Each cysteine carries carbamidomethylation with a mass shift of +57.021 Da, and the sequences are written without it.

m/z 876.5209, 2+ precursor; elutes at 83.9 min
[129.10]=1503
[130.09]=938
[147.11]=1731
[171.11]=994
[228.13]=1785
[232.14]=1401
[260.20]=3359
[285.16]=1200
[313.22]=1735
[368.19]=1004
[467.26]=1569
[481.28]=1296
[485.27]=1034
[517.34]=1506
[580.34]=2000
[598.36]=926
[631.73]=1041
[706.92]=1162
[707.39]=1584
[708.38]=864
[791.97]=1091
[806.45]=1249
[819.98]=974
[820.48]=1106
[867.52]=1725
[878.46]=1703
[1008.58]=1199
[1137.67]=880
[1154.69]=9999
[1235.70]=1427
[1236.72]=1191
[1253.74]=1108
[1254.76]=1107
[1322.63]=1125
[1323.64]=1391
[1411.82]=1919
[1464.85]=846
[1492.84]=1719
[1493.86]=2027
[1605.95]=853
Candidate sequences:
1. IGGIGTVPVGRVETGVLK (99%)
Modifications: none; Formula: C78H138N22O23; Calculated monoisotopic mass: 1751.0305 Da; Matched intensity: 68%; Backbone bonds with an ion: 9 of 17; Protein: Elongation factor 1-alpha 1 (Eef1a1, P10126); Protein positions: 256-273; Protein's organism: Mus musculus; Order not fixed by the main ion series: G5-T6, P8-E13, T14-V16
Fragment annotation:
1154.69: y11
260.20: y2
1493.86: b16 iso1
580.34: b7-H2O
1411.82: y14
228.13: b3
147.11: y1
867.52: precursor-H2O++
1492.84: b16
517.34: y5
129.10: y1-H2O
1235.70: b13
481.28: b6-H2O
285.16: int GGIG
1236.72: y12-NH3
1253.74: y12
820.48: y17++ iso1
171.11: b2
819.98: y17++
130.09: y1-NH3
598.36: b7
1137.67: y11-NH3
1605.95: b17
1464.85: a16

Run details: Species of origin: Mus musculus. Recorded for this sample: material: retina; genotype: wild type; health: healthy; time: postnatal day 38; setting: dark rearing to postnatal day 28, then cyclic light rearing for 9 days; sex: female. enzyme=trypsin. Instrument: Q Exactive (fragmentation by HCD).